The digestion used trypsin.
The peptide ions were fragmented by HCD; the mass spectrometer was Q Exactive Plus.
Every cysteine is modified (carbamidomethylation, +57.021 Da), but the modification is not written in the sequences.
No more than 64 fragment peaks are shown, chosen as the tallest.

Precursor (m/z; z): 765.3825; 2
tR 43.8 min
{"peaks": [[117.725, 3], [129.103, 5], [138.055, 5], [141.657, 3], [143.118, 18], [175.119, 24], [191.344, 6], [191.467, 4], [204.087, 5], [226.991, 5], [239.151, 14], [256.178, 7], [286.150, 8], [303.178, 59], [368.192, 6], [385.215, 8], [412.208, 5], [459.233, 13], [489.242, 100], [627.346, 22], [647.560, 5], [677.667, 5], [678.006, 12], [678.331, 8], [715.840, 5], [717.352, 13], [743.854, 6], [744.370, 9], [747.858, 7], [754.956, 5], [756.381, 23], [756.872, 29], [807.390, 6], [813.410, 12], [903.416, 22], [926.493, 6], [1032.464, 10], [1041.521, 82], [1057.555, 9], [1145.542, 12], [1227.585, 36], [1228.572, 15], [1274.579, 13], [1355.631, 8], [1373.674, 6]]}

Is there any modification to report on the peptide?
The answer is no.

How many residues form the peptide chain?
13 amino acid residues.

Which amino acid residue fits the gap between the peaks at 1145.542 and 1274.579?
The observed gap, 129.037, agrees with the residue mass of glutamate (E), 129.043.

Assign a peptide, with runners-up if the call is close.
#1 VRELEGELDGEQR, probability 0.99

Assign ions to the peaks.
175.119 y1; 303.178 y2; 489.242 y4; 717.352 y6; 903.416 y8; 1032.464 y9; 1145.542 y10; 1274.579 y11; 256.178 b2; 385.215 b3; 627.346 b5; 813.410 b7; 926.493 b8; 1041.521 b9; 1227.585 b11; 1355.631 b12; 678.331 b12 2+; 286.150 y2-NH3; 239.151 b2-NH3; 368.192 b3-NH3; 756.381 precursor-H2O 2+; 756.872 precursor-NH3 2+